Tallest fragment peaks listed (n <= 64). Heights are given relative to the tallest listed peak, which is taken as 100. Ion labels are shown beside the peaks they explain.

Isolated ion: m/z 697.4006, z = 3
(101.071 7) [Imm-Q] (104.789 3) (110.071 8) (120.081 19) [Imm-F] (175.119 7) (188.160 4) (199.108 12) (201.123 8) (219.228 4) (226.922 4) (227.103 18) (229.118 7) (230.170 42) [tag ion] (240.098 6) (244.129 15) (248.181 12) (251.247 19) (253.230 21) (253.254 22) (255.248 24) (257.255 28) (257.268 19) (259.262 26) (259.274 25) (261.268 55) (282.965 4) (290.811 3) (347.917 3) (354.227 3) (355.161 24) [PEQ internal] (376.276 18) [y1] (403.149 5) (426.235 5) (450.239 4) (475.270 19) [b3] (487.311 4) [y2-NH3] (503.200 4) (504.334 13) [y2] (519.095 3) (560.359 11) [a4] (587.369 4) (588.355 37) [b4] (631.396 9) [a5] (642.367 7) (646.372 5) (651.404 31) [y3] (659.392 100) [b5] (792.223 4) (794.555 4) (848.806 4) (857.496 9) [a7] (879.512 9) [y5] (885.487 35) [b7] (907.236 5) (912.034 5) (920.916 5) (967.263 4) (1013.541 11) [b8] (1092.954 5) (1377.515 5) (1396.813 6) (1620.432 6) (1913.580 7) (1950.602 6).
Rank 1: [TMT6plex]-SGTIAPEQVVEVFQK[TMT6plex]
Conf.: 0.99
Lower-ranked matches: none
Modifications: a TMT 6/10/11-plex tag on the N-terminus and a TMT 6/10/11-plex tag on K15
Chemical formula: C89[13C]8H158N20[15N]2O28
Share of listed intensity explained: 46%
Organism: Mytilus galloprovincialis
Neutral mass: 2089.180 Da

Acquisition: Sample: Mytilus galloprovincialis. Protein extraction, acetone precipitation, TCEP reduction, iodoacetamide alkylation, trypsin digestion, TMT10plex labelling, multiplexing and pre-fractionation into 8 fractions; LC-ESI-MS/MS on an LTQ Orbitrap Elite. Conditions of this sample: material: oocytes; multiplexed conditions: seawater control, DMSO 1.5 M, ethylene glycol 1.5 M, each cryoprotectant with flash freezing or monitored slow freezing; fraction: 5. The sample was digested using trypsin. What were the spectra measured on? LTQ Orbitrap Elite.